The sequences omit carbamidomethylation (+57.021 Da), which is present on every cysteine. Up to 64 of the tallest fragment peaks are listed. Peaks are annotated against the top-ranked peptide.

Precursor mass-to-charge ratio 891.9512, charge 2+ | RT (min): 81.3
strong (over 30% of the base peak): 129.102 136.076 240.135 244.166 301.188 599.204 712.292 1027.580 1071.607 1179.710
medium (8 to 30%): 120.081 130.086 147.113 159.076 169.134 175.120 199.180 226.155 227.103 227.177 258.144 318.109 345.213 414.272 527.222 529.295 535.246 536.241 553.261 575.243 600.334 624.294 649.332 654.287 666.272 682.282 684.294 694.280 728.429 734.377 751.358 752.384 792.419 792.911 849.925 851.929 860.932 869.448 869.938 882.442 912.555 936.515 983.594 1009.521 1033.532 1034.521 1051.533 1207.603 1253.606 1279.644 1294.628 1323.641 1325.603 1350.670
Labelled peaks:
147.113	y1
244.166	y2
345.213	y3
1071.607	y10
159.076	b2
258.144	b3
599.204	b6
712.292	b7
1325.603	b13
129.102	y1-H2O
130.086	y1-NH3
226.155	y2-H2O
240.135	b3-H2O
694.280	b7-H2O
684.294	a7
Assignment: ASVMADIDALKADITPK and an aluminium ion in place of three protons (+23.958 Da), position not fixed by the fragments 90%
From protein: Apolipoprotein A-I (LOC127362115, A0A8P4GDQ8)
Position in protein: 104-120
Measured neutral mass: 1781.888 Da

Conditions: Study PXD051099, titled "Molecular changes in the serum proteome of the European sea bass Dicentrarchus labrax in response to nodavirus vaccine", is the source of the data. The origin of the sample is Dicentrarchus labrax. Sample details: material: blood serum. Digestion protease: trypsin. The data come from Orbitrap Exploris 480.